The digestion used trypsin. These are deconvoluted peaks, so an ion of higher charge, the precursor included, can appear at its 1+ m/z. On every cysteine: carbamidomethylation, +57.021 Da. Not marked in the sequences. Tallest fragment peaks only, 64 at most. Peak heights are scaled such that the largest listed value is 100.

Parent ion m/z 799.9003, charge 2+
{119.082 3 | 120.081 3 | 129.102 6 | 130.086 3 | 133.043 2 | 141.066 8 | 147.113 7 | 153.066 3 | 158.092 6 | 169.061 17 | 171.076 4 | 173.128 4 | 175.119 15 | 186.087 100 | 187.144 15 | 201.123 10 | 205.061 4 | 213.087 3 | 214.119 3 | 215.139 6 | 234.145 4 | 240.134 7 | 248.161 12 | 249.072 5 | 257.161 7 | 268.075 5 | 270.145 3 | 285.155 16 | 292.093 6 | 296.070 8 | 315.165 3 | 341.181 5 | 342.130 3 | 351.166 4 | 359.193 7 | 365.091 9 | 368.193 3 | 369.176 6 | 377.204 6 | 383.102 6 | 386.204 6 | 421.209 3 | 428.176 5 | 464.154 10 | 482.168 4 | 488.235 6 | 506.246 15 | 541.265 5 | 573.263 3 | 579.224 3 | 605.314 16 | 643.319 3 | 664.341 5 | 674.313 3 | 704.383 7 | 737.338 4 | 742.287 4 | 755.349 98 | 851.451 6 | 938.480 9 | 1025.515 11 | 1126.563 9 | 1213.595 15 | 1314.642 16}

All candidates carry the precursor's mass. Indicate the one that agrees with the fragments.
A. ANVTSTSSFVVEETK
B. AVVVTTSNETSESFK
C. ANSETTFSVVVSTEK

A (ANVTSTSSFVVEETK). Matched fragment ions of the b and y series: 15 for A, 1 for B and 3 for C.

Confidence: secure, 99%
Fragment assignments: 186.087: b2; 169.061: b2-17; 605.314: y5; 285.155: b3; 1314.642: y12; 506.246: y4; 1213.595: y11; 248.161: y2; 1025.515: y9; 201.123: int. VT; 1126.563: y10; 938.480: y8; 704.383: y6; 359.193: y3-18; 257.161: a3; 147.113: y1; 369.176: b4-17; 158.092: a2; 129.102: y1-18; 386.204: b4; 488.235: y4-18; 377.204: y3; 851.451: y7; 173.128: int. VT-28; 421.209: int. SSFV; 368.193: b4-18; 130.086: y1-17; 214.119: int. NV; 315.165: int. NVT; 120.081: immonium F